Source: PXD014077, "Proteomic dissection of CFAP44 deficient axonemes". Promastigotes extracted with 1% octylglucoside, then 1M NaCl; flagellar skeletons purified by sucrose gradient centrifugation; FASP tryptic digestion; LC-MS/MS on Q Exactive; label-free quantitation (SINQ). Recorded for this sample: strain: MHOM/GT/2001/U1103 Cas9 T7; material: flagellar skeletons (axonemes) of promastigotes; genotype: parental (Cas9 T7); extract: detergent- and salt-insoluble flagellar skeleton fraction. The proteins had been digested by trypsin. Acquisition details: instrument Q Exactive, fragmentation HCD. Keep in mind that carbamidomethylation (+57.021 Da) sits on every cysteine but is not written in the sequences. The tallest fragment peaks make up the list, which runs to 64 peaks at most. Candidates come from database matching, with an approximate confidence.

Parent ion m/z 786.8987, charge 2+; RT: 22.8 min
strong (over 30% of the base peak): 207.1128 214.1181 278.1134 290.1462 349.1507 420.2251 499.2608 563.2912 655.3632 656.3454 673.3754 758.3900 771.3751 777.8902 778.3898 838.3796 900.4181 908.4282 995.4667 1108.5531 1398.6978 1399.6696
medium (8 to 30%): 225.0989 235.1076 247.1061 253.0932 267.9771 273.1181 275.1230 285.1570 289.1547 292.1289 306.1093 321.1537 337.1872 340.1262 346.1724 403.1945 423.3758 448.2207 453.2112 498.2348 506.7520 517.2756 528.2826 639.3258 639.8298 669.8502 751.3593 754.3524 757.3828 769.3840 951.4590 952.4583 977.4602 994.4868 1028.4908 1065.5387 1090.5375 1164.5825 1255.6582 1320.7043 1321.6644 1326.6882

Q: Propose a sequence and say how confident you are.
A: AYGGVLSHDQVRDR [99%]

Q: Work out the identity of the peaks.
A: y2+ +DR 290.1462, y5+ +QVR 673.3754, y8++ +SHD 506.7520, y9++ +L 563.2912, y12++ +GGV 669.8502, b2+ +AY 235.1076, b3+ +G 292.1289, b4+ +G 349.1507, b5+ +V 448.2207, b9+ 900.4181, b10+ +Q 1028.4908, b13+ +VRD 1398.6978, y2-NH3+ 273.1181, y4-NH3+ 528.2826, y5-H2O+ 655.3632, y5-NH3+ 656.3454, y6-NH3+ 771.3751, y7-NH3+ 908.4282, y8-H2O+ 994.4868, y8-NH3+ 995.4667, y8-NH3++ 498.2348, y9-NH3+ 1108.5531, y12-NH3+ 1321.6644, a2+ 207.1128, a4+ 321.1537, a5+ 420.2251, p-H2O++ 777.8902, p-NH3++ 778.3898, internal GGV 214.1181, internal SH 225.0989, internal HD 253.0932, internal YGG 278.1134, internal SHD 340.1262, internal LSHD 453.2112, internal DQVR 499.2608

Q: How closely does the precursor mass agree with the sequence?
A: The calculated m/z comes out at 786.8975, for an error of +1.5 ppm.

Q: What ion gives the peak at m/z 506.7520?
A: m/z 506.7520 is y8++: the last 8 residues (SHDQVRDR), charge 2+.

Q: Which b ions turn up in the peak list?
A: b2, b3, b4, b5, b9, b10 and b13.